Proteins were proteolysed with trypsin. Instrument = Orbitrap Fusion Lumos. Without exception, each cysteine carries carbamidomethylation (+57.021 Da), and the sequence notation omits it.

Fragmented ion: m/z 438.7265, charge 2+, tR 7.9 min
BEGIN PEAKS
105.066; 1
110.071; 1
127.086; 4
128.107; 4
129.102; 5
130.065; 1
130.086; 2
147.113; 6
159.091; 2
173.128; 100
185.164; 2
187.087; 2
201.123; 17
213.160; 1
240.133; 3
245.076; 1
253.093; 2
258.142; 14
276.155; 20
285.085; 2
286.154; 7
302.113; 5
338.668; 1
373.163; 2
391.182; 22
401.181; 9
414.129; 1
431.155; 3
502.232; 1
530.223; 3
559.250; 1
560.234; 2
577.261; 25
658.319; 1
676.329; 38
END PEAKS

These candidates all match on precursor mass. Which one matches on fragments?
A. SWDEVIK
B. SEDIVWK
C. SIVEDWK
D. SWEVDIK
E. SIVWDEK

E. Per candidate, the matched b and y ions number 1 for A, 1 for B, 5 for C, 2 for D and 7 for E.

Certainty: 0.99
Annotation:
129.10: y1-18
130.09: y1-17
147.11: y1
159.09: immonium W
173.13: a2
185.16: int IV-28
201.12: b2
213.16: int IV
245.08: int DE
258.14: y2-18
276.16: y2
286.15: int VW
302.11: int WD
338.67: y5(2+)
391.18: y3
401.18: int VWD
431.16: int WDE
530.22: int VWDE
559.25: y4-18
560.23: y4-17
577.26: y4
658.32: y5-18
676.33: y5